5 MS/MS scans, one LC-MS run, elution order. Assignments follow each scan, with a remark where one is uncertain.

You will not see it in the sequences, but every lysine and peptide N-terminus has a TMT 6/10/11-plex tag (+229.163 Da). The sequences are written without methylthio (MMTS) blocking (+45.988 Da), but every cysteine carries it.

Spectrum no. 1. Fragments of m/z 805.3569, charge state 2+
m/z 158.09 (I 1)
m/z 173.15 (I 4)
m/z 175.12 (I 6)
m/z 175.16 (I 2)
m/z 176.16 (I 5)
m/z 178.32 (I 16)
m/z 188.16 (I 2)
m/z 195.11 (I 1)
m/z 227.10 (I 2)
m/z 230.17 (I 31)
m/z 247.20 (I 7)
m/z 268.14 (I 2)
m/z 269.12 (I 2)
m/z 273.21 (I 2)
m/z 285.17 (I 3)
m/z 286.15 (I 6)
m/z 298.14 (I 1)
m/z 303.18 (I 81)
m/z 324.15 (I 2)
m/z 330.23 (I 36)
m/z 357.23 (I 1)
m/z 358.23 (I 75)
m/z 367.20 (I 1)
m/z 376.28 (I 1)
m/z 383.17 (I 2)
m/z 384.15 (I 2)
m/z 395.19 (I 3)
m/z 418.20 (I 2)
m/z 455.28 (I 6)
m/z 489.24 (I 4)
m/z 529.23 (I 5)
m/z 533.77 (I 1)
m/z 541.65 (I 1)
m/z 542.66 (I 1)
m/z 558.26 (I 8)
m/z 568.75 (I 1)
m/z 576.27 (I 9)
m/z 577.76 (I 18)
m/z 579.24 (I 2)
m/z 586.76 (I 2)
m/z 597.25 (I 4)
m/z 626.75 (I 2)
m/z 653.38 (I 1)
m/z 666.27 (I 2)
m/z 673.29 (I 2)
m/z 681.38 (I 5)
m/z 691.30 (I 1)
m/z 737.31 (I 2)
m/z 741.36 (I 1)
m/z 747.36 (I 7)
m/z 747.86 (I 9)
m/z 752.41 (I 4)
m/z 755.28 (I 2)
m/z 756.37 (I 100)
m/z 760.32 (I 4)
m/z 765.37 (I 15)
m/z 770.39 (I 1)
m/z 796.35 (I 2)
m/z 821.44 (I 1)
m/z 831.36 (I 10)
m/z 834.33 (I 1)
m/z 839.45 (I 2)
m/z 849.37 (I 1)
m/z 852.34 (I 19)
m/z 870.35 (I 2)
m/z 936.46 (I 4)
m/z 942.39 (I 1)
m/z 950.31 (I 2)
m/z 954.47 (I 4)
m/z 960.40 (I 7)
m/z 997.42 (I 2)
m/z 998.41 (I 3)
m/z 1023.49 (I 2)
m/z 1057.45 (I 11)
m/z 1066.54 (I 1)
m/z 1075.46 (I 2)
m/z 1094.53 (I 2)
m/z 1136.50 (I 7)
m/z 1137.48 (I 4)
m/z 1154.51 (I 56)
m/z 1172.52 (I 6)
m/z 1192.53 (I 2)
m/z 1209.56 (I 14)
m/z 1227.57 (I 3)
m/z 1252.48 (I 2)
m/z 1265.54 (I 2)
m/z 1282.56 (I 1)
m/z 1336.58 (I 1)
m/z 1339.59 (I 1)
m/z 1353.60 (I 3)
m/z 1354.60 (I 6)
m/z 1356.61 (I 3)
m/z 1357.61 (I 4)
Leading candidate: QPPEASDS[Phospho]ADQR
Conf.: likely
Could also be: QPPEAS[Phospho]DSADQR - long shot
The site of the modification is ambiguous.
Protein match: Chloride channel protein 1 (Clcn1, Q64347) | Species: Mus musculus
Matched peaks under the best match:
ion	m/z
y_1-NH3	158.09
y_1	175.12
int PP	195.11
int PE	227.10
whole tag	230.17
y_2-H2O	285.17
y_2-NH3	286.15
int PEA	298.14
y_2	303.18
int PPE	324.15
a_1	330.23
b_1	358.23
int PPEA	395.19
y_3	418.20
b_2	455.28
y_4	489.24
y_10-H3PO4++	529.23
y_5-H3PO4	558.26
y_11-H3PO4++	577.76
int PPEASD	597.25
y_11++	626.75
a_4	653.38
y_6-H3PO4	673.29
b_4	681.38
b_5	752.41
precursor-H3PO4++	756.37
y_7-H3PO4	760.32
precursor-H2O++	796.35
b_6-H2O	821.44
y_8-H3PO4	831.36
b_6	839.45
b_7-H2O	936.46
b_7	954.47
y_9-H3PO4	960.40
b_8-H3PO4	1023.49
y_10-H3PO4	1057.45
b_9-H3PO4	1094.53
y_11-H3PO4	1154.51
b_10-H3PO4	1209.56
y_11	1252.48

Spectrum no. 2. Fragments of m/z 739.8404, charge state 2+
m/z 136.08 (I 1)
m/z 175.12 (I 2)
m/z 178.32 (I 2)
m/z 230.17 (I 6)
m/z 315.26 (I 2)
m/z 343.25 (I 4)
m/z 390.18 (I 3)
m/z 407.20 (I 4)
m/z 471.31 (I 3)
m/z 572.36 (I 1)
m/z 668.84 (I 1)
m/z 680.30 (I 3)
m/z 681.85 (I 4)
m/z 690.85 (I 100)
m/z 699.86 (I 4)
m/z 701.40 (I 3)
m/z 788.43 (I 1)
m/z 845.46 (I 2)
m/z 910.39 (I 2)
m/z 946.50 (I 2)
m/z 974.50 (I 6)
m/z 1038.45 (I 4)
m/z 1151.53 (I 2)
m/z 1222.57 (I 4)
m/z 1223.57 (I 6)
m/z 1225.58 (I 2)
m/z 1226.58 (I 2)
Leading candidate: LQTESGEYS[Phospho]R
Conf.: near certain
Monoisotopic mass: 1477.6653 Da | Protein match: Myosin-1 (Myh1, Q5SX40) | Species: Mus musculus | Order not shown by the fragments: Y8-S9
Matched peaks:
ion	m/z
Imm-Y	136.08
y_1	175.12
whole tag	230.17
a_1	315.26
b_1	343.25
y_3-H3PO4	407.20
b_2	471.31
b_3	572.36
y_6-H3PO4	680.30
precursor-H3PO4++	690.85
b_4	701.40
b_5	788.43
b_6	845.46
y_8-H3PO4	910.39
a_7	946.50
b_7	974.50
y_9-H3PO4	1038.45

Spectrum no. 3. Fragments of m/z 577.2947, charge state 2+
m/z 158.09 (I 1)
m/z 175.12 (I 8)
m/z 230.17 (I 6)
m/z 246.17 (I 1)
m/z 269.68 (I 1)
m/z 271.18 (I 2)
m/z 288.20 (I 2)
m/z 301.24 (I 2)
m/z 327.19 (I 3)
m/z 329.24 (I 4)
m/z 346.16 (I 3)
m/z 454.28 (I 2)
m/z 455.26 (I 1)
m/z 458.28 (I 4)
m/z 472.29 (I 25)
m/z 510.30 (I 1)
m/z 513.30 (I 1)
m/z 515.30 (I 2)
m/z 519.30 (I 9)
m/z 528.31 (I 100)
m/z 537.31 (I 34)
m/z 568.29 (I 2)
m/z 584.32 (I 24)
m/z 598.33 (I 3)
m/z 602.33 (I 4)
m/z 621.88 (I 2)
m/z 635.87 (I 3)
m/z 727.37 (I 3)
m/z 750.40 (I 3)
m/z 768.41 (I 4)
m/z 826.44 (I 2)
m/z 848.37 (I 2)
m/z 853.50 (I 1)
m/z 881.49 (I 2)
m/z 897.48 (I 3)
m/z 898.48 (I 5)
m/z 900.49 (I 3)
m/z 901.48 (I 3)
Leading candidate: VEGS[Phospho]PSLR
Conf.: near certain
Monoisotopic mass: 1152.5743 Da | Protein match: Ryanodine receptor 1 (Ryr1, E9PZQ0) | Species: Mus musculus | Order not shown by the fragments: P5-S6
Matched peaks:
ion	m/z
y_1-NH3	158.09
y_1	175.12
whole tag	230.17
y_2-NH3	271.18
y_2	288.20
a_1	301.24
b_1	329.24
y_4-H2O	454.28
y_4-NH3	455.26
b_2	458.28
y_4	472.29
b_3	515.30
precursor-H3PO4++	528.31
precursor-H2O++	568.29
b_4-H3PO4	584.32
y_6-H3PO4	598.33
y_7-H3PO4	727.37
b_6-H3PO4	768.41
b_6-H2O	848.37
b_7-H3PO4	881.49

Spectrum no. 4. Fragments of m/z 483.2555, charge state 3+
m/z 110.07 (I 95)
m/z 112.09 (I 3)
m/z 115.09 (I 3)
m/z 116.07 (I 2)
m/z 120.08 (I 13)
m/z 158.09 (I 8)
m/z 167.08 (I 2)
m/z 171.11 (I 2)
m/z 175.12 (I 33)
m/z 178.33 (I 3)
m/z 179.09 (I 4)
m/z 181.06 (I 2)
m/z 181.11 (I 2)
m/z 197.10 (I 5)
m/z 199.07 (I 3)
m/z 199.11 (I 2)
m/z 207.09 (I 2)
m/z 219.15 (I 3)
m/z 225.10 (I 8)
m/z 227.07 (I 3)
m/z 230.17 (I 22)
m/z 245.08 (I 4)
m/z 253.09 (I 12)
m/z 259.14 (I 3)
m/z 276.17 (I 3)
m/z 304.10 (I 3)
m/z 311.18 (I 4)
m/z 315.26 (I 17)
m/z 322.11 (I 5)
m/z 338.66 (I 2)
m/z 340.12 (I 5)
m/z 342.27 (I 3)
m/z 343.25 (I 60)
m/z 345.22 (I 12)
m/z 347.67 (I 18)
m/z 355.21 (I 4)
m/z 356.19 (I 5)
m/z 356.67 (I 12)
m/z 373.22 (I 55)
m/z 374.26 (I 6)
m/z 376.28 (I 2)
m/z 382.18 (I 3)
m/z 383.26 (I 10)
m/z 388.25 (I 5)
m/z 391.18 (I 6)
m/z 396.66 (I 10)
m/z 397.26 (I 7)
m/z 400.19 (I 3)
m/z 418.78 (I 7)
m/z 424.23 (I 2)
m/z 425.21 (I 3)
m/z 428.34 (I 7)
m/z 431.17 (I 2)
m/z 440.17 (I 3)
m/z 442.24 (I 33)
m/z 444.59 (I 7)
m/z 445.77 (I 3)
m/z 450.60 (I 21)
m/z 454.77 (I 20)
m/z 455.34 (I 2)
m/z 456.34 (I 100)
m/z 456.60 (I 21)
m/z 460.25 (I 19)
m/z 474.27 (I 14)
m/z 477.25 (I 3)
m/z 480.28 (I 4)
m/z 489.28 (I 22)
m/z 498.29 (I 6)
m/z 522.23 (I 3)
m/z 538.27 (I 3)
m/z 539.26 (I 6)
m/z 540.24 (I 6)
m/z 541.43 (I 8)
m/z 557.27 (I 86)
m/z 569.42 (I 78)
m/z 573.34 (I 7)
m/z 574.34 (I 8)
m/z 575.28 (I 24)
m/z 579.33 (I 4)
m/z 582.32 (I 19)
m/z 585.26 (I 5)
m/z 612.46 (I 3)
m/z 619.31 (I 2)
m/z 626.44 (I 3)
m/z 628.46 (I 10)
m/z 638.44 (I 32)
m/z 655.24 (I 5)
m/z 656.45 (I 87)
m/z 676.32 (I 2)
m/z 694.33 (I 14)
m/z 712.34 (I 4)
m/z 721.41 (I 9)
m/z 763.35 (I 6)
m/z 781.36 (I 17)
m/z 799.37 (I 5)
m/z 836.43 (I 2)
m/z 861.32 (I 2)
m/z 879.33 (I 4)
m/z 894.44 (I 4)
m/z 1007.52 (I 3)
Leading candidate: ILLSHDS[Phospho]PTR
Conf.: near certain
Monoisotopic mass: 1446.7435 Da | Protein match: Actin-binding Rho-activating protein (Abra, Q8BUZ1) | Species: Mus musculus | Order not shown by the fragments: none
Matched peaks:
ion	m/z
Imm-H	110.07
Imm-R-NH3	112.09
y_1-NH3	158.09
int PT-CO	171.11
y_1	175.12
int SH-CO	197.10
int PT	199.11
int SH-H2O	207.09
int SH	225.10
whole tag	230.17
int HD	253.09
y_2-NH3	259.14
y_2	276.17
a_1	315.26
int SHD-H2O	322.11
int SHD	340.12
b_1	343.25
y_6-H3PO4++	347.67
y_3-H2O	355.21
y_3-NH3	356.19
y_3	373.22
b_5-H2O++	388.25
y_7-H3PO4++	391.18
y_6++	396.66
b_5++	397.26
a_2	428.34
y_7-H2O++	431.17
y_7++	440.17
y_4-H3PO4	442.24
b_6-H2O++	445.77
precursor-H3PO4+++	450.60
b_6++	454.77
b_2	456.34
precursor-H2O+++	477.25
b_7-H3PO4++	489.28
b_7++	538.27
a_3	541.43
y_5-H3PO4	557.27
b_3	569.42
a_4	628.46
b_4-H2O	638.44
y_5	655.24
b_4	656.45
y_6-H3PO4	694.33
y_7-H3PO4	781.36
y_7-H2O	861.32
y_7	879.33
y_8-H3PO4	894.44
y_9-H3PO4	1007.52

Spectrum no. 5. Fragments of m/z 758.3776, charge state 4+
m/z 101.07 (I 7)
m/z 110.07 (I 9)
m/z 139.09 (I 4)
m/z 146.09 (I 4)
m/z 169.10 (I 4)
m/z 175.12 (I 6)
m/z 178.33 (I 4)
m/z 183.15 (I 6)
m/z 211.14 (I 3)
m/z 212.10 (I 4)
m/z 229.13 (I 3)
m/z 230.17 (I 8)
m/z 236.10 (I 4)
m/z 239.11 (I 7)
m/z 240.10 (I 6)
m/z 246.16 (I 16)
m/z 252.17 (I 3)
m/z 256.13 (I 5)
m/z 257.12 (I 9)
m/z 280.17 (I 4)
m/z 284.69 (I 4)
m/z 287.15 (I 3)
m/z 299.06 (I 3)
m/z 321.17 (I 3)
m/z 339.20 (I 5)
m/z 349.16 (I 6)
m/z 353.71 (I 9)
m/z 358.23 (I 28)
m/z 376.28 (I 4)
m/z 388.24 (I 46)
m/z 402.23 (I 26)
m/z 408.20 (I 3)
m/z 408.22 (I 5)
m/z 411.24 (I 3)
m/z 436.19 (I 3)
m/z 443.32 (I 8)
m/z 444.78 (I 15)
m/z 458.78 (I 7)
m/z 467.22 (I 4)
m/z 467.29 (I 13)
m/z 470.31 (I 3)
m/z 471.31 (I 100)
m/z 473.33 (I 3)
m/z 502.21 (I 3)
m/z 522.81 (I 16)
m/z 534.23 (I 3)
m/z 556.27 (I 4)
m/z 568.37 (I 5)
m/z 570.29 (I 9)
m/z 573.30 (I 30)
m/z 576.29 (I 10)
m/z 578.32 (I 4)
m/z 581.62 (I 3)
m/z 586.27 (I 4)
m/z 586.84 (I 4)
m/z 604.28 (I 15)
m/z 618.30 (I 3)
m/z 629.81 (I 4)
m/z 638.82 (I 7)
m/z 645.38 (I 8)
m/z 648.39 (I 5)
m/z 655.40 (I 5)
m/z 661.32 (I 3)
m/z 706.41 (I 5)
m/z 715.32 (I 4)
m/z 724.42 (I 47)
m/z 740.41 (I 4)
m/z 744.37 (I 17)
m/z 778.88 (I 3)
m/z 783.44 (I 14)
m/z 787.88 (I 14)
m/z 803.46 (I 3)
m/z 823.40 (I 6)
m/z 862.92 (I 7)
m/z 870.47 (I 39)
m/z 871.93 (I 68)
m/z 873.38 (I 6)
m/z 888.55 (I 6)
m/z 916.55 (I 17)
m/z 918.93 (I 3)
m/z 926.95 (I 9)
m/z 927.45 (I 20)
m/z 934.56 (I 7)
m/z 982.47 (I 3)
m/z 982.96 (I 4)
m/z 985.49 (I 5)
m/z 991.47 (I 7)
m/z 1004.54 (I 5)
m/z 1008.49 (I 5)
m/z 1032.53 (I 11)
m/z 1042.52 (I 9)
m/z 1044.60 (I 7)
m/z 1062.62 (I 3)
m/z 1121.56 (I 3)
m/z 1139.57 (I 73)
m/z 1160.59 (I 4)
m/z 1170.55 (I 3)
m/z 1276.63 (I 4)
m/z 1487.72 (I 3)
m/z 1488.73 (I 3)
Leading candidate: QIPSS[Phospho]PLQQPASPNHPGDSPLPTEAR
Conf.: near certain
Monoisotopic mass: 3029.4811 Da | Protein match: Supervillin (Svil, Q8K4L3) | Species: Mus musculus | Order not shown by the fragments: S5-L7, P13-N14, P20-L21, P22-E24
Matched peaks:
ion	m/z
Imm-Q	101.07
Imm-H	110.07
int PA	169.10
y_1	175.12
int IP-CO	183.15
int IP	211.14
int PN	212.10
y_2-NH3	229.13
whole tag	230.17
y_2	246.16
int PAS	256.13
int QQ	257.12
y_5++	287.15
int PLQ	339.20
int PNH	349.16
b_1	358.23
int SPNH	436.19
a_2	443.32
int PASPN	467.22
b_2	471.31
y_5-NH3	556.27
b_3	568.37
y_11++	570.29
y_5	573.30
y_17+++	581.62
int PASPNH	604.28
y_12-H2O++	629.81
y_12++	638.82
b_4	655.40
b_5-H3PO4	724.42
y_14++	744.37
y_15-H2O++	778.88
y_7	783.44
y_15++	787.88
y_16++	823.40
y_17-H2O++	862.92
y_8	870.47
y_17++	871.93
y_18-H2O++	926.95
y_18-NH3++	927.45
b_7-H3PO4	934.56
y_9	985.49
y_19-NH3++	991.47
a_7	1004.54
b_7	1032.53
y_10	1042.52
b_8-H3PO4	1062.62
y_11-H2O	1121.56
y_11	1139.57
b_8	1160.59
y_12	1276.63
y_14	1487.72
y_14 isotope	1488.73

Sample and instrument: Origin (species): Mus musculus. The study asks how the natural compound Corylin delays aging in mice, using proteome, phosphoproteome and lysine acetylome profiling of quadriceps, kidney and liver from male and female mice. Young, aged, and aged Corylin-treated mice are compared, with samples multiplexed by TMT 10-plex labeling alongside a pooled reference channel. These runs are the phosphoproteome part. Recorded for this sample: strain: C57BL/6J; material: quadriceps muscle; extract: TiO2 phosphopeptide enrichment (acetyl-lysine flow-through); sex: male; mixed groups: young, aged, aged + Corylin, pooled reference. Protease used: trypsin. MS used: Orbitrap Fusion Lumos.